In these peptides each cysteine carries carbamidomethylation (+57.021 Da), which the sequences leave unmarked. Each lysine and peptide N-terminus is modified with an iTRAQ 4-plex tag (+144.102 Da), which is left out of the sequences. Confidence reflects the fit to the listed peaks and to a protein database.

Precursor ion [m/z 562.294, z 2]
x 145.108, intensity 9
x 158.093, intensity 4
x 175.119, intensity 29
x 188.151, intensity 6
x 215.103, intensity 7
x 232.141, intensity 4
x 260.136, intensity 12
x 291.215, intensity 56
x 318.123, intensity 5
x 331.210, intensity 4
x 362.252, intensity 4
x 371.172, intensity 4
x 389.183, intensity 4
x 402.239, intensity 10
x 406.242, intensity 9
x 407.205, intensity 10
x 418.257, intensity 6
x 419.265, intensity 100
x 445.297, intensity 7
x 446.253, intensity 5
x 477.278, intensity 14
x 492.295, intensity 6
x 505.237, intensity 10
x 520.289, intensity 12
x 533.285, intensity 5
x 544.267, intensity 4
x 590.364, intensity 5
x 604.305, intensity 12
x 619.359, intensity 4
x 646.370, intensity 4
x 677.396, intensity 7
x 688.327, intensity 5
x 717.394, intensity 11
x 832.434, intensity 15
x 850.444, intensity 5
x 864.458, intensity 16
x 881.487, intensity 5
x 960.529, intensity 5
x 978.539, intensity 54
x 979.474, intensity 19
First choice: DFLVSQDR [0.99]
PTMs: only the fixed ones | Formula: C46[13C]3H78N13[15N]O16 | Explained intensity: 27% | Cleavages seen: 5 of 7 | Order not shown by the fragments: S5-D7
Peak assignments:
175.12: y_1
505.24: y_4
604.31: y_5
717.39: y_6
864.46: y_7
260.14: b_1
407.21: b_2
520.29: b_3
619.36: b_4
158.09: y_1-NH3
232.14: a_1
492.30: a_3
145.11: whole tag

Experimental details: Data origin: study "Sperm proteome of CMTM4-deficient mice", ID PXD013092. organism=Mus musculus. Conditions of this sample: material: sperm; itraq mix: Cmtm4 knockout and wild type. The proteins had been digested by trypsin. Acquired on Q Exactive.